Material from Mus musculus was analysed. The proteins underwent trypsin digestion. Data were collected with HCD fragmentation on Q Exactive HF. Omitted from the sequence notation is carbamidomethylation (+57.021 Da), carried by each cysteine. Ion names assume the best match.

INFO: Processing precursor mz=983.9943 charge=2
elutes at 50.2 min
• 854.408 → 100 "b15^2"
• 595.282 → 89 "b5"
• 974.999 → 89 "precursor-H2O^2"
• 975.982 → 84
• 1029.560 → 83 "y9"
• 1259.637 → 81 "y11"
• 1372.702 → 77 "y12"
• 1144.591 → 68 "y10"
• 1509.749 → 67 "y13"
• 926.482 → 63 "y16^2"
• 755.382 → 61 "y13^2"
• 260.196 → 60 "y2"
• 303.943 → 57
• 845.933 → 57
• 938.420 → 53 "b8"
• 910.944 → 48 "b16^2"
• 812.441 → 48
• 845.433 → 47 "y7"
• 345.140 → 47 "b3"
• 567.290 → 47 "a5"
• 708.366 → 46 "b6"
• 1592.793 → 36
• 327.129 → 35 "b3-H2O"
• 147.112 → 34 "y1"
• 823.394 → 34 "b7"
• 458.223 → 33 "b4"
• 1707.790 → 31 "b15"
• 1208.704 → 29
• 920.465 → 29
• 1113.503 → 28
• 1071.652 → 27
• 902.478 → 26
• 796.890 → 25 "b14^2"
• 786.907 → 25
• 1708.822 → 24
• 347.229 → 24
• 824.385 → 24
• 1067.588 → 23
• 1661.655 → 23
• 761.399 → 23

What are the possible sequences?
* DTQLHLDDALRGQEDLK | 0.99

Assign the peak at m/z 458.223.
Ion b4 is the peak at m/z 458.223: the first 4 residues (DTQL), charge 1+.

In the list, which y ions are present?
y1, y2, y7, y9, y10, y11, y12, y13 and y16.

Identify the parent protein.
Myosin-2 (Myh2, G3UW82), residues 1659 to 1675 (other genes whose proteins hold it: 3).

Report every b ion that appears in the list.
b3, b4, b5, b6, b7, b8, b14, b15 and b16.